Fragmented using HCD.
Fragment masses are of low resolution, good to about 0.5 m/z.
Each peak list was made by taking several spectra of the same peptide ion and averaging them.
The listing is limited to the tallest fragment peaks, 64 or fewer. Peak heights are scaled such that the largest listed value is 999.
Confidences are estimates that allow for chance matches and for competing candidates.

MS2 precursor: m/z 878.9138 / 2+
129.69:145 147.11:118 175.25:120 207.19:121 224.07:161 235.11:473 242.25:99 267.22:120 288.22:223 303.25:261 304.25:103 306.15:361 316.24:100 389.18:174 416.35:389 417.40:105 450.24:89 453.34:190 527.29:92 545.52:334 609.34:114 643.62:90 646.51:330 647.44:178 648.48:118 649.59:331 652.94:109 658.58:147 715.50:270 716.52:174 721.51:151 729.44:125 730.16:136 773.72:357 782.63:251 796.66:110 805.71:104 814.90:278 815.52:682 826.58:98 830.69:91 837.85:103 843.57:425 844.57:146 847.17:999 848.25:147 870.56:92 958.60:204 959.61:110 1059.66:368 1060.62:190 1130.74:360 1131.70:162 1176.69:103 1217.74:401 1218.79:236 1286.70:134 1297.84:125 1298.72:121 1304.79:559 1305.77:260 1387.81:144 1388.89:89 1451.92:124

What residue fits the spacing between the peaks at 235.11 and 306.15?
The two peaks differ by 71.04; this matches alanine (A), residue mass 71.04.

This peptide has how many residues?
Residue count: 16.

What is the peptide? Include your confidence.
M(ox)SAM(ox)SSATDNAIELRK - confident

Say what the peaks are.
147.11 y1 | 303.25 y2 | 416.35 y3 | 545.52 y4 | 658.58 y5 | 729.44 y6 | 843.57 y7 | 958.60 y8 | 1059.66 y9 | 1130.74 y10 | 1217.74 y11 | 1304.79 y12 | 652.94 y12(2+) | 1451.92 y13 | 805.71 y15(2+) | 235.11 b2 | 306.15 b3 | 453.34 b4 | 826.58 y7-NH3 | 1286.70 y12-H2O | 288.22 b3-H2O | 207.19 a2 | 609.34 b6-H2O or y11(2+) | 417.40 y3 isotope | 844.57 y7 isotope | 959.61 y8 isotope | 1060.62 y9 isotope | 1131.70 y10 isotope | 1218.79 y11 isotope | 1305.77 y12 isotope

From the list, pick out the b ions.
b2, b3 and b4.

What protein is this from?
ATP synthase subunit gamma, chloroplastic (P0C1M0), residues 314 to 329.